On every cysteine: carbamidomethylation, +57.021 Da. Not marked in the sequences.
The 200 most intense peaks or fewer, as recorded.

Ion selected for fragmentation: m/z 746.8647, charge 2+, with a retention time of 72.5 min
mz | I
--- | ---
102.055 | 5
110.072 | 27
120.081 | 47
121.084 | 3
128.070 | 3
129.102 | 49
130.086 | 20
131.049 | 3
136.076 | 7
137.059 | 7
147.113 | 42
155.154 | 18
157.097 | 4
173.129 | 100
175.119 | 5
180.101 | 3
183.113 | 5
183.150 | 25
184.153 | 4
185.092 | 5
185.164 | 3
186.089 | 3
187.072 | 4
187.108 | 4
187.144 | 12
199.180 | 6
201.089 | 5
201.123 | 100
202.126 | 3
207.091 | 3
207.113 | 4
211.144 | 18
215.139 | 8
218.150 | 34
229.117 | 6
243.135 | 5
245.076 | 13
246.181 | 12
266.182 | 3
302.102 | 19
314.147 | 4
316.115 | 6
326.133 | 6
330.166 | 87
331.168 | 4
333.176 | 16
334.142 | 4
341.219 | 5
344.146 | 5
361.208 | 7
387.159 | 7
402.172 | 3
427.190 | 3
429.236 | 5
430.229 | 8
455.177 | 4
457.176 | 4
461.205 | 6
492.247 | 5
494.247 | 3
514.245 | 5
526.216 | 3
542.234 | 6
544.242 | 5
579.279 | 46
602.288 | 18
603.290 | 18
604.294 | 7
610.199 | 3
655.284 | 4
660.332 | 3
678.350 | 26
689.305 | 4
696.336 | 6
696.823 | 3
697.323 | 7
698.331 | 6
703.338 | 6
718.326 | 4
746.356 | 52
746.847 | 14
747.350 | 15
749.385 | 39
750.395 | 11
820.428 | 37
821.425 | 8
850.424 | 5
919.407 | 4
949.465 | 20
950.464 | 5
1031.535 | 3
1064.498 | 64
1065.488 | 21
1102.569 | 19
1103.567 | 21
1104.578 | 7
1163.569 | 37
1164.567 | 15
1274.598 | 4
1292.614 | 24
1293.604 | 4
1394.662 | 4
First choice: SLEVDEAAVSMDVK, almost certain
Mods: none
Chemical formula: C62H105N15O25S
Share of listed intensity explained: 58%
Peak labels: y1 147.113, y2 246.181, y3 361.208, y4 492.247, y5 579.279, y6 678.350, y7 749.385, y8 820.428, y9 949.465, y10 1064.498, y11 1163.569, y12 1292.614, y13^2 703.338, b2 201.123, b3 330.166, b4 429.236, y1-H2O 129.102, y1-NH3 130.086, y6-H2O 660.332, y12-H2O 1274.598, b2-H2O 183.113, a2 173.129, internal VS 187.108, internal EA 201.089, internal LE-CO 215.139, internal EV 229.117, internal LE 243.135, internal DE 245.076, internal DEA 316.115, internal EVD-H2O 326.133, internal EVD 344.146, imm. E 102.055, b2+i 202.126, b3+i 331.168, y7+i 750.395, y8+i 821.425, y9+i 950.464, y11+i 1164.567

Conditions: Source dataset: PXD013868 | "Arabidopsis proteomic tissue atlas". The sample was sourced from Arabidopsis thaliana. Conditions of this sample: strain: Columbia-0; genotype: wild type. The digesting enzyme was trypsin. Precursors were fragmented using HCD; instrument: Q Exactive HF.